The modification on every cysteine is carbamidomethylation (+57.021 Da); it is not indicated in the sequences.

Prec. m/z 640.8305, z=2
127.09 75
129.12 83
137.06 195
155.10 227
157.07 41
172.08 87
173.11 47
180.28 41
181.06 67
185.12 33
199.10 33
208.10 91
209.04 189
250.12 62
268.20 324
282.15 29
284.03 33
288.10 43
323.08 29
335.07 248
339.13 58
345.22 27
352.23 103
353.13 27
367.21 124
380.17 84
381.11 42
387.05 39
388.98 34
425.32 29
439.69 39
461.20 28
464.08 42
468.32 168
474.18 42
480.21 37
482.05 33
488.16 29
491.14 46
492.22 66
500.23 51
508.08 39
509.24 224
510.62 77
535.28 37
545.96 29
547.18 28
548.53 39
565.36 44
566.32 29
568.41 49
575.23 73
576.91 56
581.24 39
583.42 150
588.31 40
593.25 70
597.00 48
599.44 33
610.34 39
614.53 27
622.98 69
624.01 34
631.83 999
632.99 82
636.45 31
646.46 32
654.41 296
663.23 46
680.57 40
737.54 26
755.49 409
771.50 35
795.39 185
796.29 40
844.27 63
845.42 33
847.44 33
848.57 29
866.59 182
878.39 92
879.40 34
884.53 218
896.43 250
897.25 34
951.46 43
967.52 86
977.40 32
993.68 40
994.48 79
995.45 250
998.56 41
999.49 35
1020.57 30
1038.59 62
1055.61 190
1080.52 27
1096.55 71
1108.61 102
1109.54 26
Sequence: QPGNETADTVLK(+8)
Chance of being right: 0.99
Runners-up: none found
Elemental formula: C47[13C]6H89N13[15N]2O21 | Calculated mass: 1279.6499 Da | Mass error: -2.7 ppm | Intensity explained: 58% | Bonds covered: 10 of 11 | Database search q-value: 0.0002 | Source protein: Prefoldin subunit 3 (VBP1, P61758) | Residues: 40-51 | Neutral mass: 1279.646 Da
Explained peaks: 631.83 -> parent-H2O++; 755.49 -> y7; 268.20 -> y2; 654.41 -> y6; 995.45 -> b10-H2O; 896.43 -> b9-H2O; 155.10 -> y1; 509.24 -> b5-NH3; 884.53 -> y8; 137.06 -> y1-H2O; 1055.61 -> y10; 209.04 -> b2-NH3; 795.39 -> b8-H2O; 866.59 -> y8-H2O; 468.32 -> y4; 583.42 -> y5; 367.21 -> y3; 1108.61 -> b11-H2O; 208.10 -> b2-H2O; 380.17 -> b4-NH3; 565.36 -> y5-H2O; 998.56 -> y9; 610.34 -> b6-NH3; 897.25 -> b9-H2O 13C; 636.45 -> y6-H2O; 737.54 -> y7-H2O

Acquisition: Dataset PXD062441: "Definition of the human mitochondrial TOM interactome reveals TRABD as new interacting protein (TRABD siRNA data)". The sample was obtained from Homo sapiens. The sample: strain: HEK293 Flp-In T-REx; material: whole cell lysate; medium: SILAC DMEM high glucose with 10% dialyzed FBS; time: 72 h after siRNA transfection; silac mix: TRABD siRNA versus non-targeting siRNA. The protease here was trypsin. Precursors were fragmented using HCD; instrument: Orbitrap Ascend. Low-resolution MS/MS; allow 0.5 m/z on fragment masses.